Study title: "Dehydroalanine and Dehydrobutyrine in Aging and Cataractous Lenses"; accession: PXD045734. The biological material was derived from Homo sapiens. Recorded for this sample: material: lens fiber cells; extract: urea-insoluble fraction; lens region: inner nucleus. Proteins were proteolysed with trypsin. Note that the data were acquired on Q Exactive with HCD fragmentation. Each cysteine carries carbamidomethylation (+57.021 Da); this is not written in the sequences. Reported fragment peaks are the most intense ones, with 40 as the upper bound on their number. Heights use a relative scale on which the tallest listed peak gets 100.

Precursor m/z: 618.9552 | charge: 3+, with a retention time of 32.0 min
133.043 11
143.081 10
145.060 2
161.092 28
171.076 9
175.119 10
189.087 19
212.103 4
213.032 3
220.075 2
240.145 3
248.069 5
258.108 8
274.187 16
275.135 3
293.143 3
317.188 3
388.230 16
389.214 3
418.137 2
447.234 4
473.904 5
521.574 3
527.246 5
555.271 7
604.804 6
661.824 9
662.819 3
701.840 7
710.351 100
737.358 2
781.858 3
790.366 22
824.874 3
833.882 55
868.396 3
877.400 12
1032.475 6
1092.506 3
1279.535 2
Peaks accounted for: y1 = 175.119; y2 = 274.187; y3 = 388.230; y6 = 737.358; y7²⁺ = 447.234; y9²⁺ = 555.271; y10²⁺ = 604.804; y11²⁺ = 661.824; y12²⁺ = 710.351; y13²⁺ = 790.366; y13³⁺ = 527.246; y14²⁺ = 833.882; y15²⁺ = 877.400; b2 = 189.087; y9-NH3 = 1092.506; y12-NH3²⁺ = 701.840; y13-NH3²⁺ = 781.858; y14-H2O²⁺ = 824.874; y15-H2O²⁺ = 868.396; b2-H2O = 171.076; b3-H2O = 258.108; b4-H2O = 418.137; a2 = 161.092; internal-PN = 212.103; internal-SC-CO = 220.075; internal-SC = 248.069; imm. C(cam) = 133.043
Suggested sequence: TSSCPNVSERSFDNVR
P(correct): 99%
Elemental formula: C74H119N25O29S | Calculated monoisotopic mass: 1853.8326 Da | Mass error: +6.0 ppm | Intensity explained: 88% | Bond coverage: 12 of 15 | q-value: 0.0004 | From protein: Beta-crystallin A3 (CRYBA1, P05813) | Protein positions: 49-64 | Measured neutral mass: 1853.844 Da | Termini: one end was not made by the enzyme